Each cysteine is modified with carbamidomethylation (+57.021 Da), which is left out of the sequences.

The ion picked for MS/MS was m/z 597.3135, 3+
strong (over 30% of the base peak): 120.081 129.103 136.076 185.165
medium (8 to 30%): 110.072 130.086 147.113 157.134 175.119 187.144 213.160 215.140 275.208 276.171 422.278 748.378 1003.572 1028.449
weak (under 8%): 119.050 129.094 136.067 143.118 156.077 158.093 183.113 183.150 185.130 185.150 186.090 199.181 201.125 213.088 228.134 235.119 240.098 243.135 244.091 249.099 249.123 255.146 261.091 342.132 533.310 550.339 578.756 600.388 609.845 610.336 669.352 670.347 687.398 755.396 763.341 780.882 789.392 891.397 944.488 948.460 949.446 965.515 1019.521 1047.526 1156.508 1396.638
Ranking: {"VIEDDVRFEHQFKK": "99%"}
Intensity explained: 49%
Bond coverage: 7 of 13
From protein: Procollagen galactosyltransferase 2 (COLGALT2, Q8IYK4)
Protein positions: 434-447
Species: Homo sapiens
Precursor neutral mass: 1788.919 Da
Identified fragments:
H immonium	110.072
F immonium	120.081
y1-H2O	129.103
y1-NH3	130.086
y1	147.113
a2	185.165
b2	213.160
y2	275.208
y3	422.278
y4-NH3	533.310
y4	550.339
y9²⁺	609.845
y5	687.398
y12-NH3²⁺	780.882
y12²⁺	789.392

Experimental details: Species of origin: Homo sapiens. Precursor fragmentation: HCD.